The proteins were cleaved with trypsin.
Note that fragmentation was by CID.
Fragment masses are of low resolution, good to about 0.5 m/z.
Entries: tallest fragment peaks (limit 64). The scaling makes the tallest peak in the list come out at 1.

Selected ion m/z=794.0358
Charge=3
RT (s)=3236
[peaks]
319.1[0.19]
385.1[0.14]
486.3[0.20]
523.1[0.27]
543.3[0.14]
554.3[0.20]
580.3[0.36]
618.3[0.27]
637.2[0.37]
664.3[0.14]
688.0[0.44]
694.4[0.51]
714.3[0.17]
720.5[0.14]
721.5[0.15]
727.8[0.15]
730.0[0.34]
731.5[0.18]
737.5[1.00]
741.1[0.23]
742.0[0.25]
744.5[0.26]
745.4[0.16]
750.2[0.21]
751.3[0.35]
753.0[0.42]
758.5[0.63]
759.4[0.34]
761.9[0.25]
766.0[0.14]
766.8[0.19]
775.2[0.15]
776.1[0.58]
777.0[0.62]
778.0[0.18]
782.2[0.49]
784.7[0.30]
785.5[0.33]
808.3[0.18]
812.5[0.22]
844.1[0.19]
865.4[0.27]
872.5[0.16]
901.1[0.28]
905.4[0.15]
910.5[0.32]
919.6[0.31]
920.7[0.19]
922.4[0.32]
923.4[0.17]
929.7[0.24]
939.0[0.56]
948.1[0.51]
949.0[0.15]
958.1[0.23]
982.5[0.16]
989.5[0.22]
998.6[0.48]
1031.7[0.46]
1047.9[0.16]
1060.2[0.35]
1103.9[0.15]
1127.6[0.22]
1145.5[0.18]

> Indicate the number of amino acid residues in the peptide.
The peptide is 28 residues long.

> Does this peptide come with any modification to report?
None.

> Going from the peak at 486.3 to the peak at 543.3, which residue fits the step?
The residue matching the gap of 57.0 is glycine (G), residue mass 57.0.

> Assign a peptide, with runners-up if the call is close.
AVDVTGPDGSFVQGGAGGGGGGGGFGSR
ID confidence: 0.99

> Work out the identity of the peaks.
- y3, 319.1
- b4, 385.1
- b5, 486.3
- y5, 523.1
- b6, 543.3
- y15 2+, 554.3
- y6, 580.3
- y16 2+, 618.3
- y7, 637.2
- y8, 694.4
- b16 2+, 730.0
- y9, 751.3
- b17 2+, 758.5
- y19 2+, 784.7
- y10, 808.3
- b9, 812.5
- b20 2+, 844.1
- y11, 865.4
- b21 2+, 872.5
- b22 2+, 901.1
- y12-NH3, 905.4
- y22 2+, 919.6
- y12, 922.4
- y12 isotope, 923.4
- b23 2+, 929.7
- y23 2+, 948.1
- b24 2+, 958.1
- y24-H2O 2+, 989.5
- y24 2+, 998.6
- b25 2+, 1031.7
- y25 2+, 1047.9
- b26 2+, 1060.2
- b12-H2O, 1127.6
- b12, 1145.5

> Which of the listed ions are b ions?
b4, b5, b6, b9, b12, b16, b17, b20, b21, b22, b23, b24, b25 and b26.

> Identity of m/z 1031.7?
The ion b25 2+ accounts for m/z 1031.7: the first 25 residues (AVDVTGPDGSFVQGGAGGGGGGGGF), charge 2+.